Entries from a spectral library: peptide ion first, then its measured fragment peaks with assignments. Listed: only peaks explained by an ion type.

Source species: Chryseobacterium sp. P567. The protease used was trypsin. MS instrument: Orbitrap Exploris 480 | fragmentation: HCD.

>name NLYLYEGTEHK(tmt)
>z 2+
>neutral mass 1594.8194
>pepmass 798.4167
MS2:
110.071 [53] <imm(H)>, 136.075 [959] <imm(Y)>, 200.139 [815] <a2>, 211.107 [23] <b2-NH3>
228.134 [694] <b2>, 230.170 [250] <whole tag>, 249.159 [206] <LY-CO internal>, 265.118 [25] <YE-CO internal>
277.154 [226] <LY internal>, 293.113 [57] <YE internal>, 350.134 [35] <YEG internal>, 363.203 [52] <a3>
373.187 [62] <b3-H2O>, 374.170 [80] <b3-NH3>, 376.275 [491] <y1>, 390.238 [22] <LYL internal>
391.197 [999] <b3>, 391.721 [34] <y5-H2O^2+>, 400.726 [94] <y5^2+>, 406.197 [21] <LYE internal>
425.177 [17] <GTEH internal>, 440.219 [33] <YLY internal>, 456.243 [82] <y6-H2O^2+>, 465.248 [101] <y6^2+>
476.286 [19] <a4>, 487.255 [19] <b4-NH3>, 495.325 [13] <y2-H2O>, 504.281 [92] <b4>
513.334 [589] <y2>, 537.773 [44] <y7-H2O^2+>, 546.779 [206] <y7^2+>, 594.316 [26] <y8-H2O^2+>
603.321 [119] <y8^2+>, 624.368 [49] <y3-H2O>, 642.377 [212] <y3>, 667.343 [28] <b5>
675.849 [20] <y9-H2O^2+>, 684.853 [116] <y9^2+>, 725.414 [16] <y4-H2O>, 741.394 [14] <y10^2+>
743.424 [165] <y4>, 782.434 [53] <y5-H2O>, 789.418 [14] <parent-H2O^2+>, 789.902 [18] <parent-NH3^2+>
800.444 [649] <y5>, 911.475 [145] <y6-H2O>, 929.487 [516] <y6>, 1074.536 [50] <y7-H2O>
1092.550 [717] <y7>, 1187.627 [36] <y8-H2O>, 1205.635 [345] <y8>, 1350.694 [16] <y9-H2O>
1368.698 [129] <y9>
Assignment confidence: 99%

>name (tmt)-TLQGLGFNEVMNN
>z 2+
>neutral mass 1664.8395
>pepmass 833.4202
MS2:
120.081 [674] <imm(F)>, 133.061 [249] <y1>, 177.102 [92] <GF-CO internal>, 203.121 [85] <VM-CO internal>
205.097 [70] <GF internal>, 216.098 [62] <NE-CO internal>, 218.096 [38] <MN-CO internal>, 226.082 [153] <NE-H2O internal>
229.093 [74] <y2-H2O>, 230.077 [386] <y2-NH3>, 230.170 [500] <whole tag>, 231.116 [51] <VM internal>
244.093 [342] <NE internal>, 246.090 [333] <MN internal>, 247.104 [467] <y2>, 262.119 [171] <FN internal>
319.140 [112] <GFN internal>, 325.150 [39] <NEV-H2O internal>, 331.218 [143] <b1>, 343.161 [111] <NEV internal>
345.159 [32] <VMN internal>, 361.118 [164] <y3-NH3>, 378.144 [190] <y3>, 391.161 [66] <FNE internal>
416.307 [46] <a2>, 444.302 [253] <b2>, 448.183 [117] <GFNE internal>, 544.366 [82] <a3>
572.361 [524] <b3>, 629.382 [589] <b4>, 714.471 [277] <a5>, 725.441 [32] <b5-NH3>
742.465 [885] <b5>, 782.462 [39] <b6-NH3>, 799.486 [996] <b6>, 918.562 [186] <a7>
946.555 [581] <b7>, 1032.608 [53] <a8>, 1060.598 [414] <b8>, 1161.646 [247] <a9>
1171.624 [42] <b9-H2O>, 1172.621 [64] <b9-NH3>, 1189.641 [999] <b9>, 1260.711 [104] <a10>
1271.684 [67] <b10-NH3>, 1288.708 [295] <b10>, 1419.752 [48] <b11>
Assignment confidence: 90%

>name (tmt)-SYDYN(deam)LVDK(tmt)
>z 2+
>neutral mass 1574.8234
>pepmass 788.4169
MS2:
136.075 [79] <imm(Y)>, 230.170 [999] <whole tag>, 289.207 [80] <a1>, 317.202 [166] <b1>
376.275 [912] <y1>, 452.269 [71] <a2>, 480.264 [81] <b2>, 491.302 [192] <y2>
590.371 [157] <y3>, 595.292 [717] <b3>, 703.454 [789] <y4>, 758.353 [132] <b4>
779.409 [118] <parent-H2O^2+>, 818.479 [219] <y5>, 873.381 [839] <b5>, 958.466 [34] <a6>
981.549 [241] <y6>, 986.463 [154] <b6>, 1057.532 [31] <a7>, 1085.537 [91] <b7>
1096.576 [56] <y7>, 1200.560 [266] <b8>, 1259.630 [55] <y8>
Assignment confidence: 99%

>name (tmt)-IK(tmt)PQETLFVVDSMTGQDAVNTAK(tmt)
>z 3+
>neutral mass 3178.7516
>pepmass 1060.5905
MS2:
120.081 [28] <imm(F)>, 219.149 [16] <FV-CO internal>, 230.170 [139] <whole tag>, 247.144 [17] <FV internal>
287.135 [15] <TGQ internal>, 301.114 [18] <GQD internal>, 302.134 [16] <VDS internal>, 315.259 [21] <a1>
343.254 [49] <b1>, 350.760 [35] <b2^2+>, 376.276 [195] <y1>, 402.162 [25] <TGQD internal>
447.312 [176] <y2>, 463.315 [21] <b4^2+>, 527.836 [101] <b5^2+>, 530.348 [14] <y3-H2O>
548.360 [154] <y3>, 569.354 [28] <b6-H2O^2+>, 578.360 [294] <b6^2+>, 625.897 [65] <b7-H2O^2+>
634.902 [659] <b7^2+>, 644.391 [23] <y4-H2O>, 645.376 [41] <y4-NH3>, 662.403 [402] <y4>
672.516 [18] <a2>, 699.430 [14] <b8-H2O^2+>, 700.511 [144] <b2>, 708.436 [999] <b8^2+>
748.967 [11] <b9-H2O^2+>, 749.462 [13] <b9-NH3^2+>, 757.970 [626] <b9^2+>, 761.471 [176] <y5>
807.504 [193] <b10^2+>, 832.508 [205] <y6>, 865.017 [361] <b11^2+>, 899.528 [140] <b12-H2O^2+>
908.533 [146] <b12^2+>, 925.624 [19] <b4>, 929.528 [12] <y7-H2O>, 930.517 [12] <y7-NH3>
947.535 [182] <y7>, 965.049 [38] <b13-H2O^2+>, 974.054 [12] <b13^2+>, 1015.570 [22] <b14-H2O^2+>
1024.577 [24] <b14^2+>, 1044.082 [12] <b15-H2O^2+>, 1053.090 [11] <b15^2+>, 1054.666 [38] <b5>
1058.568 [24] <y8-NH3>, 1075.594 [63] <y8>, 1115.592 [32] <y9-NH3>, 1117.121 [12] <b16^2+>
1117.619 [19] <b16^2+ 13C>, 1132.615 [220] <y9>, 1155.713 [49] <b6>, 1166.123 [16] <b17-NH3^2+>
1174.633 [41] <b17^2+>, 1210.151 [19] <b18^2+>, 1215.649 [14] <y10-H2O>, 1216.640 [26] <y10-NH3>
1233.662 [167] <y10>, 1268.797 [83] <b7>, 1364.705 [45] <y11>, 1387.879 [13] <a8>
1415.865 [81] <b8>, 1434.716 [15] <y12-NH3>, 1451.736 [56] <y12>, 1514.934 [65] <b9>
1548.744 [13] <y13-H2O>, 1549.744 [18] <y13-NH3>, 1566.759 [73] <y13>, 1614.003 [33] <b10>
1648.804 [13] <y14-NH3>, 1665.830 [44] <y14>, 1729.029 [29] <b11>, 1764.898 [14] <y15>
1816.056 [11] <b12>
Assignment confidence: 99%

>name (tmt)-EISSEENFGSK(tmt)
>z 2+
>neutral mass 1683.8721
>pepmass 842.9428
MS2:
120.080 [26] <imm(F)>, 201.122 [23] <IS internal>, 230.170 [999] <whole tag>, 331.218 [251] <a1>
359.213 [919] <b1>, 376.276 [326] <y1>, 444.303 [210] <a2>, 445.296 [22] <y2-H2O>
463.308 [221] <y2>, 472.296 [470] <b2>, 520.329 [502] <y3>, 531.331 [39] <a3>
559.328 [260] <b3>, 618.367 [20] <a4>, 628.351 [29] <b4-H2O>, 646.360 [201] <b4>
667.398 [296] <y4>, 747.405 [133] <a5>, 757.392 [47] <b5-H2O>, 775.404 [310] <b5>
781.439 [349] <y5>, 833.936 [486] <parent-H2O^2+>, 876.449 [73] <a6>, 892.467 [51] <y6-H2O>
904.444 [269] <b6>, 910.481 [277] <y6>, 990.495 [51] <a7>, 1018.487 [331] <b7>
1021.518 [25] <y7-H2O>, 1039.525 [153] <y7>, 1126.557 [245] <y8>, 1137.558 [81] <a8>
1165.556 [239] <b8>, 1195.573 [34] <y9-H2O>, 1196.560 [34] <y9-NH3>, 1213.588 [538] <y9>
1222.578 [140] <b9>, 1291.609 [30] <b10-H2O>, 1308.655 [31] <y10-H2O>, 1309.616 [93] <b10>
1326.669 [388] <y10>
Assignment confidence: 99%